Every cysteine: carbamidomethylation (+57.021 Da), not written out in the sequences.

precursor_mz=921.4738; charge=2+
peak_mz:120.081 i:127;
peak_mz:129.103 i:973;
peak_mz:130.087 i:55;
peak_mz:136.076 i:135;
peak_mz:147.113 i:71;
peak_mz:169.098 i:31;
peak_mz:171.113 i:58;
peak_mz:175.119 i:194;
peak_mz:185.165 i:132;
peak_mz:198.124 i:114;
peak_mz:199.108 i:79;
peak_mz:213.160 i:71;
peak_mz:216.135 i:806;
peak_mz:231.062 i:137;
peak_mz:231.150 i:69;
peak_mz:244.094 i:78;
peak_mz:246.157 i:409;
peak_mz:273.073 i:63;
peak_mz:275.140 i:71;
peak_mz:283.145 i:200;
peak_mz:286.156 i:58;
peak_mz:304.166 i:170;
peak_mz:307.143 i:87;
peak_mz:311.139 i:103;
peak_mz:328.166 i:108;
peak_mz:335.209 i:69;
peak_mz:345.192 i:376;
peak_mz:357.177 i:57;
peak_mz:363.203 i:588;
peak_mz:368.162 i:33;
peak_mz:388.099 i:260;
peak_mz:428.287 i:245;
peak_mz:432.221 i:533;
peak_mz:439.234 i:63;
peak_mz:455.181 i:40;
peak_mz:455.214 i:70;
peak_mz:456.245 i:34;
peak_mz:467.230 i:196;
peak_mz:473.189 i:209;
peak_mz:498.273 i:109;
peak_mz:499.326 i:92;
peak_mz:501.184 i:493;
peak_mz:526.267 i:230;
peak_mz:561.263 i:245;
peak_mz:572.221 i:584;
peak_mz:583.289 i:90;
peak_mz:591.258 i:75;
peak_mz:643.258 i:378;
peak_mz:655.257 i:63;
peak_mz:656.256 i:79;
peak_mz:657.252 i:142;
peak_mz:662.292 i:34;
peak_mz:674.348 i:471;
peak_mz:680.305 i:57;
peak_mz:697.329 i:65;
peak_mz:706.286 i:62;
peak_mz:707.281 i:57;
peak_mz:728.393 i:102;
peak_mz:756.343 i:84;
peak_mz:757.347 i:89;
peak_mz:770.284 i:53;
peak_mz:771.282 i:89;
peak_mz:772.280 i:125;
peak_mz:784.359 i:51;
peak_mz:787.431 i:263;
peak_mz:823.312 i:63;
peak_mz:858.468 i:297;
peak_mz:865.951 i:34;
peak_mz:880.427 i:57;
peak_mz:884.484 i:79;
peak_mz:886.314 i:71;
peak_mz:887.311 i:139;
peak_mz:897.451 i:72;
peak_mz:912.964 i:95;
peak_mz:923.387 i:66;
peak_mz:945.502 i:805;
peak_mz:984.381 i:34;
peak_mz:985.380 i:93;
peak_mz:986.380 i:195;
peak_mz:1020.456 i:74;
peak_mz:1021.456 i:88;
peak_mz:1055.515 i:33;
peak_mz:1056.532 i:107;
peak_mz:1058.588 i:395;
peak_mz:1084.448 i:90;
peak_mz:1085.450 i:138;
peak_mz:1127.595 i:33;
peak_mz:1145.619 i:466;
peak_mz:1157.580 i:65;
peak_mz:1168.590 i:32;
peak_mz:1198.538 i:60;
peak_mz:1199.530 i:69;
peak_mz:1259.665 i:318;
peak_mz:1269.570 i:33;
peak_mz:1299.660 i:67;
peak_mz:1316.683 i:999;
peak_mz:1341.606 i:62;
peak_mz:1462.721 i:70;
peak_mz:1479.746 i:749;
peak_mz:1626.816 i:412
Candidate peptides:
#1 SKFYGNSLSAILEGEAR (0.99)
Modifications: none
Monoisotopic mass: 1840.9319 Da
Matched intensity: 58%
Order not shown by the fragments: S1-K2, G14-E15
Peak annotations:
y1	175.119
y2	246.157
y4	432.221
y5	561.263
y6	674.348
y7	787.431
y8	858.468
y9	945.502
y10	1058.588
y11	1145.619
y12	1259.665
y13	1316.683
y14	1479.746
y15	1626.816
b2	216.135
b3	363.203
b4	526.267
b5	583.289
b6	697.329
b7	784.359
b8	897.451
b10	1055.515
y13-NH3	1299.660
y14-NH3	1462.721
b2-H2O	198.124
b2-NH3	199.108
b3-H2O	345.192
b6-NH3	680.305
b8-NH3	880.427
a3	335.209
a4	498.273
parent-NH3^2	912.964
int FY-CO	283.145
int FY	311.139
int FYG	368.162
int KFY	439.234
immonium F	120.081
immonium Y	136.076

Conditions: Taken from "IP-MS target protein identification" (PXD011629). Sample conditions: material: SDS-PAGE gel band of immunoprecipitate; treatment: immunoprecipitation with monoclonal antibody; extract: antibody pull-down, in-gel digest. Protein digestion was performed with trypsin. Fragment ions were generated by HCD.